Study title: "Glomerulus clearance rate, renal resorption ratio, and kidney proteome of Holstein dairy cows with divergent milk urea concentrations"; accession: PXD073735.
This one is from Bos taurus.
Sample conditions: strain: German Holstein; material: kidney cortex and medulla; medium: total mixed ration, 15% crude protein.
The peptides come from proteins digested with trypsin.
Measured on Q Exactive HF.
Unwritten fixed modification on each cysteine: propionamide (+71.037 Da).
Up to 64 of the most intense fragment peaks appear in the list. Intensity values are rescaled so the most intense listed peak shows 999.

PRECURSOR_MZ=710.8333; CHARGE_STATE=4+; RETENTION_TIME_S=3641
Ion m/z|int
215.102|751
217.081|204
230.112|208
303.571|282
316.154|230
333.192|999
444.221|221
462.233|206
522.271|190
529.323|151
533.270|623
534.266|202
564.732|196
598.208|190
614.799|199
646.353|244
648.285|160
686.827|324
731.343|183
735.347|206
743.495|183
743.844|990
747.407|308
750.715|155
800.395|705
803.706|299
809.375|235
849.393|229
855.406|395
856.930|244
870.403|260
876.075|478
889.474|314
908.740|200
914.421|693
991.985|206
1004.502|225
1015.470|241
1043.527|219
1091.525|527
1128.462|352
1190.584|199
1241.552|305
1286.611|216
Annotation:
mz,ion
333.19,y2
743.84,y14++
215.10,b2
800.40,y15++
914.42,y25+++
533.27,y4
1091.53,y10
876.08,y24+++
1128.46,b10
686.83,y13++
889.47,y8
747.41,y6
1241.55,b11
646.35,y5
856.93,y16++
809.38,y22+++
316.15,b3
1004.50,y9
444.22,y3-H2O
462.23,y3
217.08,internal DT
614.80,y11++
564.73,b10++
Ranking:
- VDTVNHM(+15.99)ADELINSGHSDAATIAEWK (prob. 99%)
Mods: oxidation on M7
Elemental formula: C120H186N34O44S
Calculated monoisotopic mass: 2839.3083 Da
Matched intensity: 68%
Backbone bonds with an ion: 17 of 25
Protein: Spectrin beta chain (SPTBN1, A0A3Q1MXU7)
Residues: 1754-1779
Organism: Bos taurus
Residues the ladder does not order: N5-E10, S14-G15, W25-K26